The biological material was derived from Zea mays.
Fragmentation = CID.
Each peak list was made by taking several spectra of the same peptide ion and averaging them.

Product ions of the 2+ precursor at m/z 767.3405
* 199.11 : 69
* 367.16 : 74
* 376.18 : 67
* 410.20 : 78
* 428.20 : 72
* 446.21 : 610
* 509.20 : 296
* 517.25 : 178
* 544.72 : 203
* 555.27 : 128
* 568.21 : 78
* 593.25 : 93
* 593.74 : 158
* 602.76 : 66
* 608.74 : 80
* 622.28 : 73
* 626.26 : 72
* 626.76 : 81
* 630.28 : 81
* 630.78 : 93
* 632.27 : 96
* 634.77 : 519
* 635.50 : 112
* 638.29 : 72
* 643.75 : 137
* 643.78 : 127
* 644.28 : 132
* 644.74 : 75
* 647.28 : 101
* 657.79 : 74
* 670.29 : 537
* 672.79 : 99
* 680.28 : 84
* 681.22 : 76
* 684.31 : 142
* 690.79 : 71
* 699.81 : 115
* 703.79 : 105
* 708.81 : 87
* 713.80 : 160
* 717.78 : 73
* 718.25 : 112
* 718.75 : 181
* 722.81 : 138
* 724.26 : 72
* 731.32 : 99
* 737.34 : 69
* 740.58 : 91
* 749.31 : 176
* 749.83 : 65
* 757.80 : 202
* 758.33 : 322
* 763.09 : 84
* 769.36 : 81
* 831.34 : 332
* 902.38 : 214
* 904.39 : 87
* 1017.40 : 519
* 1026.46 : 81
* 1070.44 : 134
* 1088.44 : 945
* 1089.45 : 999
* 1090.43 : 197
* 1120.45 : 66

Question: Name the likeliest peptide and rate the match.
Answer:
#1 TPVEQEM(ox)ADAPTASA: 98%

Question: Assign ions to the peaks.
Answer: {"199.11": "b2", "428.20": "y5-H2O", "446.21": "y5", "517.25": "y6", "555.27": "b5", "632.27": "y7", "684.31": "b6", "758.33": "prec-H2O^2", "831.34": "b7", "902.38": "b8", "1017.40": "b9", "1070.44": "b10-H2O", "1088.44": "b10", "1089.45": "y11-H2O", "1090.43": "y11-NH3"}

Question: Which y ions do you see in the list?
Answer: y5, y6 and y7.